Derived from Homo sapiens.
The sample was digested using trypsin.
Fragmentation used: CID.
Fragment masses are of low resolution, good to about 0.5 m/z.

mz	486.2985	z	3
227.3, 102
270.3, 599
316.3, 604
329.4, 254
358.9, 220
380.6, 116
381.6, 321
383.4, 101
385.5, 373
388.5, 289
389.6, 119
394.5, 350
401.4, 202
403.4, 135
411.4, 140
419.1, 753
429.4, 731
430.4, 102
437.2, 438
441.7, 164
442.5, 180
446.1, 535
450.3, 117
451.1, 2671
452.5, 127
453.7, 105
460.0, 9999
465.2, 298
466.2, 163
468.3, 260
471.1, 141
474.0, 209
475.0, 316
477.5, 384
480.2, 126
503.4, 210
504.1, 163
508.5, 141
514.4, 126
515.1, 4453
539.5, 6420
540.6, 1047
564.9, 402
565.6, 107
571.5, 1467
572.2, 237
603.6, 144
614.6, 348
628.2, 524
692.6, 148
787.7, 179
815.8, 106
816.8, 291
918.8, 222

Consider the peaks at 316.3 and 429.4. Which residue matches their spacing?
Gap: 113.1 | Match: leucine or isoleucine (L/I) | Residue mass: 113.1

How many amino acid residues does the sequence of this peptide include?
Peptide length = 11 residues.

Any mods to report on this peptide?
Affirmative: a TMTpro tag on K6.

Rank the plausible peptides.
  SDLLGK(+304.21)PLGPR - 98%

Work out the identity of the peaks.
* 270.3 = y5++
* 316.3 = b3
* 329.4 = y3
* 401.4 = a4
* 429.4 = b4
* 430.4 = b4 isotope
* 451.1 = b6-H2O++
* 460.0 = b6++
* 515.1 = y7++
* 539.5 = y5
* 540.6 = y5 isotope
* 564.9 = b8++
* 571.5 = y8++
* 628.2 = y9++
* 918.8 = b6

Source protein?
Ribonucleoprotein PTB-binding 1 (RAVER1, Q8IY67), residues 191 to 201.